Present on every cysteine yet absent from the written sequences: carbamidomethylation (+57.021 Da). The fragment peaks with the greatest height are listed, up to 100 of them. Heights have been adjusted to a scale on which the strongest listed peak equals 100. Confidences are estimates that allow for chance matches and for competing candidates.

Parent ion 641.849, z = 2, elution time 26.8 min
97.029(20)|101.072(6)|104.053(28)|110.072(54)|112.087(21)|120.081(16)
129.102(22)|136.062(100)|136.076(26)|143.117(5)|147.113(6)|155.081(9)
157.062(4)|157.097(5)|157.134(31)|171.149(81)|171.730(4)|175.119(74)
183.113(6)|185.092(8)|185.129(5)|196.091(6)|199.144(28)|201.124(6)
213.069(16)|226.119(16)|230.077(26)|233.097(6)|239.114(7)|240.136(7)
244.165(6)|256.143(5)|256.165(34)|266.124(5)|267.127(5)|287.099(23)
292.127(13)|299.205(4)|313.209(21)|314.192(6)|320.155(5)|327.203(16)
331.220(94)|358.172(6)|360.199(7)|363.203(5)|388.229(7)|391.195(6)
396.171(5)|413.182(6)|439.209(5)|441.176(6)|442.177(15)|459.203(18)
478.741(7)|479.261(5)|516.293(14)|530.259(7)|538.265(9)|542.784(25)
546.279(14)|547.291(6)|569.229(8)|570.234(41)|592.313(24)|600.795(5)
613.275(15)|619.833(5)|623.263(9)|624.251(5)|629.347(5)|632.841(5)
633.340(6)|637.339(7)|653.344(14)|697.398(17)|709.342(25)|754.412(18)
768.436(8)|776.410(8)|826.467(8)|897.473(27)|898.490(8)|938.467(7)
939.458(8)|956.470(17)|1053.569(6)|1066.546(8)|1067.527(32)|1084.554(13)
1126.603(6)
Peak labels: 175.119 y1 +R | 331.220 y2 +R | 547.291 y4 +TD | 1084.554 y9 | 542.784 y9++ | 592.313 y10++ +V | 199.144 b2 +VV | 256.165 b3 +G | 327.203 b4 +A | 637.339 b6 +YF | 313.209 y2-H2O | 314.192 y2-NH3 | 776.410 y6-NH3 | 939.458 y7-NH3 | 1066.546 y9-H2O | 1067.527 y9-NH3 | 546.279 b10-NH3++ | 171.149 a2 | 299.205 a4 | 632.841 prec-H2O++ | 633.340 prec-NH3++ | 292.127 internal GAY | 391.195 internal VGAY | 112.087 imm. R-NH3 | 120.081 imm. F | 136.076 imm. Y
Candidate: VVGAYFVTDRR
How sure: 99%
PTMs: none
Molecular formula: C58H91N17O16
Monoisotopic mass: 1281.6830 Da
Matched intensity: 42%
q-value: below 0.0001
Order not shown by the fragments: Y5-F6, T8-D9

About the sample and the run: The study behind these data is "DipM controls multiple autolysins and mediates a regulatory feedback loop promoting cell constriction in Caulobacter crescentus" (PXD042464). The sample comes from Caulobacter vibrioides. Sample conditions: strain: NA1000 derivative; material: cells; extract: anti-FLAG co-immunoprecipitation after formaldehyde crosslinking. Peptides were produced with trypsin as the protease. Setup: Q Exactive Plus, HCD.